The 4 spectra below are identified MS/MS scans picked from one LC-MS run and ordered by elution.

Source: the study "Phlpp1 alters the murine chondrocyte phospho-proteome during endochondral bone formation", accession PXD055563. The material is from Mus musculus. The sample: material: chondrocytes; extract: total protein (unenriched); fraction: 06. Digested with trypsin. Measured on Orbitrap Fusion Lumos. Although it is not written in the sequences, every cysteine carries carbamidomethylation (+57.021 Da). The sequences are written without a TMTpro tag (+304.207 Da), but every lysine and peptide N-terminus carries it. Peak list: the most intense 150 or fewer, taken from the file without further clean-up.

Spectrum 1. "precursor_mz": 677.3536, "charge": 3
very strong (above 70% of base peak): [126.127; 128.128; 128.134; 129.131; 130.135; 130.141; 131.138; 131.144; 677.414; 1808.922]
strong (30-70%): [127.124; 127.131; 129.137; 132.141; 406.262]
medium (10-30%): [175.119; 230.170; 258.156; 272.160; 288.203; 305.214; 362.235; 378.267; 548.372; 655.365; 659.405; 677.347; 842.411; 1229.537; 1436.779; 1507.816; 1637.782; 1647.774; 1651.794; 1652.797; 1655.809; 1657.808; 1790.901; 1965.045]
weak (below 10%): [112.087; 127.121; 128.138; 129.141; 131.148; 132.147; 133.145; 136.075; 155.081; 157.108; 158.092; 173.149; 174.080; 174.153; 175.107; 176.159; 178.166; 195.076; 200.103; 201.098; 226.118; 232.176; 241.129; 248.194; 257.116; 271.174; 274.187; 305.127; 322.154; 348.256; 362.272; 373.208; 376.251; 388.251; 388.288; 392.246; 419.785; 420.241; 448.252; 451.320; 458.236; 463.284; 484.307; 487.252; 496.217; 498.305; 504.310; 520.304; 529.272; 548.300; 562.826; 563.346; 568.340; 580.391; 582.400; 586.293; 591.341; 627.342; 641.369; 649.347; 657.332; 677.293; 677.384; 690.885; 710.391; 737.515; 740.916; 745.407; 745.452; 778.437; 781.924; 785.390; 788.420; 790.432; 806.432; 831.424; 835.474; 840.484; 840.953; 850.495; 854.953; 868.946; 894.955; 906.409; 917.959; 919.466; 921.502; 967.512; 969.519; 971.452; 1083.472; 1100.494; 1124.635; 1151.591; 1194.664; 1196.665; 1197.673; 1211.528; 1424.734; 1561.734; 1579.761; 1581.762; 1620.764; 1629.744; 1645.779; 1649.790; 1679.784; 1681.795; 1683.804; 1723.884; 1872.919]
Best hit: KEEEGQAGAAEM[Oxidation]R - highly likely, 90%
Molecular formula: C71[13C]14H142N20[15N]4O30S
Fragment ions: 112.09 = Imm-R-NH3; 126.13 = tag reporter; 127.12 = tag reporter; 127.12 = tag reporter; 127.13 = tag reporter; 128.13 = tag reporter; 128.13 = tag reporter; 128.14 = tag reporter; 129.13 = tag reporter; 129.14 = tag reporter; 129.14 = tag reporter; 130.14 = tag reporter; 130.14 = tag reporter; 131.14 = tag reporter; 131.14 = tag reporter; 131.15 = tag reporter; 132.14 = tag reporter; 132.15 = tag reporter; 133.15 = tag reporter; 157.11 = y1-H2O; 158.09 = y1-NH3; 175.12 = y1; 258.16 = y2-CH4SO; 305.13 = y2-NH3; 305.21 = whole tag; 322.15 = y2; 458.24 = y4-CH4SO; 498.31 = b3++; 529.27 = y5-CH4SO; 562.83 = b4++; 586.29 = y6-CH4SO; 591.34 = b5++; 655.37 = b6++; 657.33 = y7-CH4SO; 690.89 = b7++; 710.39 = b8-H2O++; 737.52 = b1; 781.92 = b10-NH3++; 785.39 = y8-CH4SO; 790.43 = b10++; 842.41 = y9-CH4SO; 854.95 = b11++; 906.41 = y9; 919.47 = b12-H2O++; 971.45 = y10-CH4SO; 1100.49 = y11-CH4SO; 1124.64 = b4; 1229.54 = y12-CH4SO

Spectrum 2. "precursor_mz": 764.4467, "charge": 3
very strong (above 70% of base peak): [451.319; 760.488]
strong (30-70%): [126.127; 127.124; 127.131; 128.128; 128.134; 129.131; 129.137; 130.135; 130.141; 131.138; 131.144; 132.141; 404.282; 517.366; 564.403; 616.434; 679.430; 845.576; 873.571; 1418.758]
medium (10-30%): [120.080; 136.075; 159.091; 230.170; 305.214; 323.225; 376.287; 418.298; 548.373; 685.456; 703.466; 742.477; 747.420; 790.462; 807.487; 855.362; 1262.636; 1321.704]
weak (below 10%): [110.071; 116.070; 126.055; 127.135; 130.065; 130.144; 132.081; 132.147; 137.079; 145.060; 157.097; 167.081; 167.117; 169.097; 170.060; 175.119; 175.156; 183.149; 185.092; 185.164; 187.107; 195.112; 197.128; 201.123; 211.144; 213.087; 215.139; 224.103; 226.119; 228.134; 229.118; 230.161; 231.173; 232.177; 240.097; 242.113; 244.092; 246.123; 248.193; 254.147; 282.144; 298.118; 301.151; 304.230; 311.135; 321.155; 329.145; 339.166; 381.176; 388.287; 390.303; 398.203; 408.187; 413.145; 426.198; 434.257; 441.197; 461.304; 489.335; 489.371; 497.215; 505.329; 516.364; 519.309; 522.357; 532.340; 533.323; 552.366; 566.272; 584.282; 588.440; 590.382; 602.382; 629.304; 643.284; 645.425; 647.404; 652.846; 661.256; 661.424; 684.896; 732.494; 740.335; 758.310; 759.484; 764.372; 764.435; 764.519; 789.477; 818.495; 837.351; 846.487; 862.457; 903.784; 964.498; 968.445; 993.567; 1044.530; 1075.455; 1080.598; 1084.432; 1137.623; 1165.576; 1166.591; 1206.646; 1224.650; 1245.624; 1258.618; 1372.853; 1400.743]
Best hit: VLVSGLPPSGSWQDLK - almost certain, 99%
Molecular formula: C93[13C]14H173N21[15N]4O29
Fragment ions: 126.13 = tag reporter; 127.12 = tag reporter; 127.13 = tag reporter; 127.14 = tag reporter; 128.13 = tag reporter; 128.13 = tag reporter; 129.13 = tag reporter; 129.14 = tag reporter; 130.14 = tag reporter; 130.14 = tag reporter; 130.14 = tag reporter; 131.14 = tag reporter; 131.14 = tag reporter; 132.14 = tag reporter; 132.15 = tag reporter; 145.06 = int. SG; 157.10 = int. PS-CO; 159.09 = Imm-W; 167.08 = int. PS-H2O; 167.12 = int. PP-CO; 169.10 = int. VS-H2O; 183.15 = int. LP-CO; 185.09 = int. PS; 187.11 = int. VS; 195.11 = int. PP; 201.12 = int. DL-CO; 211.14 = int. LP; 224.10 = int. PSG-H2O; 229.12 = int. DL; 242.11 = int. PSG; 244.09 = int. QD; 282.14 = int. PPS; 305.21 = whole tag; 329.15 = int. PSGS; 339.17 = int. PPSG; 376.29 = a1; 404.28 = b1; 426.20 = int. PPSGS; 451.32 = y1; 489.37 = a2; 517.37 = b2; 564.40 = y2; 588.44 = a3; 616.43 = b3; 643.28 = int. PSGSWQ; 652.85 = y9-NH3++; 661.42 = y3-H2O; 679.43 = y3; 685.46 = b4-H2O; 703.47 = b4; 732.49 = a5; 742.48 = b5-H2O; 760.49 = b5; 789.48 = y4-H2O; 790.46 = y4-NH3; 807.49 = y4; 845.58 = a6; 873.57 = b6; 993.57 = y5; 1080.60 = y6; 1137.62 = y7; 1206.65 = y8-H2O; 1224.65 = y8; 1321.70 = y9; 1400.74 = y10-H2O; 1418.76 = y10

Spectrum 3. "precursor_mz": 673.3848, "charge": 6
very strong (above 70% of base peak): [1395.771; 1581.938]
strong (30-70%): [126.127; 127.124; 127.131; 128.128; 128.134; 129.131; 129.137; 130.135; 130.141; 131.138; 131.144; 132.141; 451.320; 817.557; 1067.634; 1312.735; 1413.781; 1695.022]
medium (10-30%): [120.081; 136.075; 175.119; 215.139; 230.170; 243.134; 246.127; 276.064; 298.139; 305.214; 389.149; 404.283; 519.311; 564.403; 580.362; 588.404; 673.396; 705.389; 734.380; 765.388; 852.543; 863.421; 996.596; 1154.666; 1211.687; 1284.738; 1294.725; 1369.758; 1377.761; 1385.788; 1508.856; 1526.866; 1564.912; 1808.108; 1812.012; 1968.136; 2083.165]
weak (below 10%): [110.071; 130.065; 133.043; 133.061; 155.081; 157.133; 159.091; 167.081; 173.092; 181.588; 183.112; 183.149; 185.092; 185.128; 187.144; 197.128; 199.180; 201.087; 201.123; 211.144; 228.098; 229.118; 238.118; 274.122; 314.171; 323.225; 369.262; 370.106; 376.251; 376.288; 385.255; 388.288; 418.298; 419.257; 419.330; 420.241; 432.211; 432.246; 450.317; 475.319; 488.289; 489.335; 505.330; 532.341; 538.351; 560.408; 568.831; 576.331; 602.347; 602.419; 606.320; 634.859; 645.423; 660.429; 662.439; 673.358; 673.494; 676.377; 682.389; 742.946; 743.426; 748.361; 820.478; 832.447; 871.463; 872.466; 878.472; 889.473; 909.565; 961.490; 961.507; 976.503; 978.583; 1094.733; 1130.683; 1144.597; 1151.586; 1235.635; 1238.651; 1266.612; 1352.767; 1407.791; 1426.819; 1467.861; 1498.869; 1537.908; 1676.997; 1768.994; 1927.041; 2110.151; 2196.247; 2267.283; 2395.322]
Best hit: KDGSASGTTLLEALDCILPPTRPTDKPLR - almost certain, 99%
Molecular formula: C158[13C]21H303N41[15N]6O54S
Fragment ions: 126.13 = tag reporter; 127.12 = tag reporter; 127.13 = tag reporter; 128.13 = tag reporter; 128.13 = tag reporter; 129.13 = tag reporter; 129.14 = tag reporter; 130.14 = tag reporter; 130.14 = tag reporter; 131.14 = tag reporter; 131.14 = tag reporter; 132.14 = tag reporter; 133.04 = Imm-C(cam); 157.13 = int. AL-CO; 173.09 = int. EA-CO; 175.12 = y1; 183.15 = int. LP-CO; 185.13 = int. AL; 187.14 = int. TL-CO; 197.13 = int. TL-H2O; 201.09 = int. EA; 201.12 = int. LD-CO; 211.14 = int. LP; 215.14 = int. TL; 229.12 = int. LD; 243.13 = int. LE; 246.13 = int. CI-CO; 274.12 = int. CI; 276.06 = int. DC; 305.21 = whole tag; 314.17 = int. LEA; 369.26 = b1++; 385.26 = y3; 389.15 = int. LDC; 568.83 = b6-H2O++; 742.95 = y10++; 817.56 = y4; 820.48 = b11++; 852.54 = b2; 909.57 = b3; 978.58 = b4-H2O; 996.60 = b4; 1067.63 = b5; 1130.68 = y7; 1154.67 = b6; 1211.69 = b7; 1284.74 = a8; 1294.73 = b8-H2O; 1312.74 = b8; 1385.79 = a9; 1395.77 = b9-H2O; 1413.78 = b9; 1467.86 = y10-NH3; 1498.87 = a10; 1508.86 = b10-H2O; 1526.87 = b10; 1564.91 = y11-NH3; 1581.94 = y11; 1695.02 = y12; 1768.99 = b12; 1808.11 = y13; 1968.14 = y14; 2083.17 = y15; 2196.25 = y16; 2267.28 = y17

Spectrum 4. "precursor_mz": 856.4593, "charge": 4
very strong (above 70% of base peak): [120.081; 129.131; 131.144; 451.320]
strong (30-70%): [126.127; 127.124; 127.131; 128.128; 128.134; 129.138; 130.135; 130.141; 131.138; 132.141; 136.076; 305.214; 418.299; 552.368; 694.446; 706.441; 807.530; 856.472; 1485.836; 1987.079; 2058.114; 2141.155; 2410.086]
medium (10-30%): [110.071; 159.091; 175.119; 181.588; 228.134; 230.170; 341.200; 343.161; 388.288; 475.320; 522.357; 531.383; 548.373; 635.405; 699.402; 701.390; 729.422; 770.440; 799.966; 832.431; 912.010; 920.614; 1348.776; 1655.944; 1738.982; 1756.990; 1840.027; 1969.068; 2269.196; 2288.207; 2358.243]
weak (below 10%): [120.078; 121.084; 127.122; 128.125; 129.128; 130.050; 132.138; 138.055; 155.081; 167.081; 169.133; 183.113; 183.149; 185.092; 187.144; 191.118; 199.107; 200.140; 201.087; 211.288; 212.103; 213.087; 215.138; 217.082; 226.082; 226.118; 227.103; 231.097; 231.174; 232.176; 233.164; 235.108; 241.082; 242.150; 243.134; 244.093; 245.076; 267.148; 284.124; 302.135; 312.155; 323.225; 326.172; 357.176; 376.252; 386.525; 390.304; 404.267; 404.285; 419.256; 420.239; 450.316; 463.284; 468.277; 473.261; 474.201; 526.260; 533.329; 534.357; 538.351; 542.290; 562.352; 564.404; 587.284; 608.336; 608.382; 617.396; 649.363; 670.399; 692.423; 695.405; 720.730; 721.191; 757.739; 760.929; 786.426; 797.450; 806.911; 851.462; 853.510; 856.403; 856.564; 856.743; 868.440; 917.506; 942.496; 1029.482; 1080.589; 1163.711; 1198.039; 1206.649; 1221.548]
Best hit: ILYLINQGEHLGTTEATEAFFAM[Oxidation]TK - almost certain, 99%
Molecular formula: C143[13C]14H246N32[15N]4O46S
Fragment ions: 110.07 = Imm-H; 120.08 = Imm-F; 121.08 = Imm-F isotope; 126.13 = tag reporter; 127.12 = tag reporter; 127.12 = tag reporter; 127.13 = tag reporter; 128.13 = tag reporter; 128.13 = tag reporter; 128.13 = tag reporter; 129.13 = tag reporter; 129.13 = tag reporter; 129.14 = tag reporter; 130.14 = tag reporter; 130.14 = tag reporter; 131.14 = tag reporter; 131.14 = tag reporter; 132.14 = tag reporter; 132.14 = tag reporter; 136.08 = Imm-Y; 200.14 = int. IN-CO; 201.09 = int. EA; 213.09 = int. TE-H2O; 228.13 = int. IN; 231.10 = int. TE; 284.12 = int. TEA-H2O; 302.14 = int. TEA; 305.21 = whole tag; 341.20 = y3-H2O++; 390.30 = a1; 418.30 = b1; 451.32 = y1; 531.38 = b2; 534.36 = y2-H2O; 552.37 = y2; 635.41 = y3-CH4SO; 694.45 = b3; 699.40 = y3; 706.44 = y4-CH4SO; 770.44 = y4; 799.97 = b11++; 807.53 = b4; 853.51 = y5-CH4SO; 917.51 = y5; 920.61 = b5; 1348.78 = b9; 1485.84 = b10; 1655.94 = b12; 1738.98 = b13-H2O; 1756.99 = b13; 1840.03 = b14-H2O; 1969.07 = b15-H2O; 1987.08 = b15; 2058.11 = b16; 2141.16 = b17-H2O; 2288.21 = b18